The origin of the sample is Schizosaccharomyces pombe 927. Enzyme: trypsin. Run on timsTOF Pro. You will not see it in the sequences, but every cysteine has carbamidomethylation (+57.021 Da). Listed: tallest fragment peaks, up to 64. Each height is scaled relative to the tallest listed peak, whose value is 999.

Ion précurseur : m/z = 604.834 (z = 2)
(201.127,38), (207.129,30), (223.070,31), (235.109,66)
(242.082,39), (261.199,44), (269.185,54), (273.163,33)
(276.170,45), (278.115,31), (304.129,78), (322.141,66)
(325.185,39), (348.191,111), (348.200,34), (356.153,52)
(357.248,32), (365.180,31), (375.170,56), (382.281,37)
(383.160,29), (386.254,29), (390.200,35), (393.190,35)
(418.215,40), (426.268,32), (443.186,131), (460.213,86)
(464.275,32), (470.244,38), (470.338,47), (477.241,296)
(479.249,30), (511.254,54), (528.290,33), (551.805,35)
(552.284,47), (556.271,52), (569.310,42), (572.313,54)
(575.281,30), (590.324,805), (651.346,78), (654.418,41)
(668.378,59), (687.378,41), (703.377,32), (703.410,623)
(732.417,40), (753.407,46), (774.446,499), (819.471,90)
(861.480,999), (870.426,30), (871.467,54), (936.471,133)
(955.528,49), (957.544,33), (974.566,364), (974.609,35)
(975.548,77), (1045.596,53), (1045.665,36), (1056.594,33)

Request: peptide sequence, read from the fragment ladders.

For precursor m/z 604.834 and charge 2+: neutral mass 1207.653 Da.

The y ions, taken from the C-terminus, build up from water plus a proton (19.018):
y2 276.170: +257.152 = possibly E + K, or R + T
y4 477.241: +201.071 = possibly N + S
y5 590.324: +113.083 = L/I
y6 703.410: +113.086 = L/I
y7 774.446: +71.036 = A
y8 861.480: +87.034 = S
y9 974.566: +113.086 = L/I
y10 1045.596: +71.030 = A
Remainder from the last y ion to MH+: 163.06 = Y

Reading from the N-terminal end, the b series starts at a proton (1.007):
b2 235.109: +234.102 = possibly A + Y, or F + S, or H + P
b3 348.191: +113.082 = L/I
b ion 732.417: +384.226 = unidentified residues

These steps get as far as YALSALL{201.071}{257.152}, leaving the gaps open. Read L as L or I.

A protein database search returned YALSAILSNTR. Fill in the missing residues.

Gap 201.071 -> SN (201.075)
Gap 257.152 -> TR (257.149)
Calculated mass 1207.656 Da; observed 1207.653 Da.

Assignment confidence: 99%
Fragment ions: y2 276.170 | y4 477.241 | y5 590.324 | y6 703.410 | y7 774.446 | y8 861.480 | y9 974.566 | y10 1045.596 | b2 235.109 | b3 348.191 | b7 732.417 | b8 819.471 | y4-17 460.213 | y5-18 572.313 | y9-17 957.544